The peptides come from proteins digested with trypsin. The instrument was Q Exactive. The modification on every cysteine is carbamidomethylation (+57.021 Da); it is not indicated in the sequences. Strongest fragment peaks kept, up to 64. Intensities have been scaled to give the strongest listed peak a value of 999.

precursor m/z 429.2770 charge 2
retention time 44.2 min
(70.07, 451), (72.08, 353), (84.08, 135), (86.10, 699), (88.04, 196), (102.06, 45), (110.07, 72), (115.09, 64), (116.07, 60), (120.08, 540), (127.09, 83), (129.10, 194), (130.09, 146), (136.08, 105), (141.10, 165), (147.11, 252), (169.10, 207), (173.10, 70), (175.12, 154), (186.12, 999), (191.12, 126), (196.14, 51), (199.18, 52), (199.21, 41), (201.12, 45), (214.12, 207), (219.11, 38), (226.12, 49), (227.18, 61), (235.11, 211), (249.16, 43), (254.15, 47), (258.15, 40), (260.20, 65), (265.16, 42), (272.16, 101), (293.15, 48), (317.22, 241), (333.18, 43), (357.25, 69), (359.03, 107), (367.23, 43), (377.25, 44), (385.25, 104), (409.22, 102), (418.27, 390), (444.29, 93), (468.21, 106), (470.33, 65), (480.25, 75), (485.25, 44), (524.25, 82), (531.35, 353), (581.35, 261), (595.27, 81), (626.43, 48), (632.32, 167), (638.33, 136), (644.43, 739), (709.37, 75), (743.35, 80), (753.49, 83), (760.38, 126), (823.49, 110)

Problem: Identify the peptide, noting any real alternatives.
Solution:
* NVLLTGLK [0.99]

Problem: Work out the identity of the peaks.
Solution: 72.08 (Imm-V); 84.08 (Imm-K-17); 86.10 (Imm-L/I); 129.10 (y_1-18); 130.09 (y_1-17); 147.11 (y_1); 186.12 (a_2); 199.18 (internal-LL-28); 201.12 (y_4-17(2+)); 214.12 (b_2); 227.18 (internal-LL); 254.15 (internal-LTG-18); 260.20 (y_2); 272.16 (internal-LTG); 317.22 (y_3); 385.25 (internal-LLTG); 418.27 (y_4); 531.35 (y_5); 626.43 (y_6-18); 644.43 (y_6)

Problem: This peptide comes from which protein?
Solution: V-type ATP synthase subunit E (atpE, A0A0B7GQ60, Treponema phagedenis), residues 138 to 145.